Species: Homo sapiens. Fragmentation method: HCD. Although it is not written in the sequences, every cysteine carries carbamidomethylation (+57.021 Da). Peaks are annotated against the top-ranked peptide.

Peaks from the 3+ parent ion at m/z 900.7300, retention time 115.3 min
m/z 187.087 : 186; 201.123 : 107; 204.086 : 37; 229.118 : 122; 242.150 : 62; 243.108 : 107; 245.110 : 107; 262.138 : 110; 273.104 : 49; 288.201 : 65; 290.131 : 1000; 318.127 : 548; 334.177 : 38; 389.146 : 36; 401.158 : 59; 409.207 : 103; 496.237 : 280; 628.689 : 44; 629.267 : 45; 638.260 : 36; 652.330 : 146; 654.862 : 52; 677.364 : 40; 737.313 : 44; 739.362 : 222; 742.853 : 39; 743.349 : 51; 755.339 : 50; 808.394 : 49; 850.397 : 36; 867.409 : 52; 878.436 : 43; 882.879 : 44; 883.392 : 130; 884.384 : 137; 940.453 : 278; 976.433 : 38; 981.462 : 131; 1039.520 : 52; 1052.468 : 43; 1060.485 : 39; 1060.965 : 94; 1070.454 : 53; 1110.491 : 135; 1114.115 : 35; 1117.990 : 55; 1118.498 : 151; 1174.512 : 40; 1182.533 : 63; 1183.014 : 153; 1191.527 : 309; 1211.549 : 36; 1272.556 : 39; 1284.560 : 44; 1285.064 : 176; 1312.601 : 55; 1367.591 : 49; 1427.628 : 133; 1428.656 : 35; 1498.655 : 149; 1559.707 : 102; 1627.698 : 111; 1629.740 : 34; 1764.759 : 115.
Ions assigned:
a2	290.131
b2	318.127
y21^2	1191.527
y4	496.237
y7	739.362
y22^2 iso1	1285.064
y21-NH3^2	1183.014
y20^2 iso1	1118.498
y14	1498.655
y6	652.330
y10	1110.491
y13	1427.628
y9	981.462
y16	1764.759
y15	1627.698
y2	262.138
int. NQ	243.108
y2-NH3	245.110
y3	409.207
y21-H2O^2	1182.533
int. QI	242.150
y12	1312.601
y20^2	1117.990
y8	867.409
y22^2	1284.560
y16^2	882.879
y19^2	1060.485
b10	1272.556
int. VSF	334.177
y8-NH3	850.397
y11	1211.549
Best match: MWFDNQIHEADTTENQSGVSFDK isolated at M+1 [good]
Calculated mass: 2698.1606 Da
Explained intensity: 68%
Bonds covered: 18 of 22
Protein's organism: Homo sapiens
Observed mass: 2699.168 Da (M+1 peak)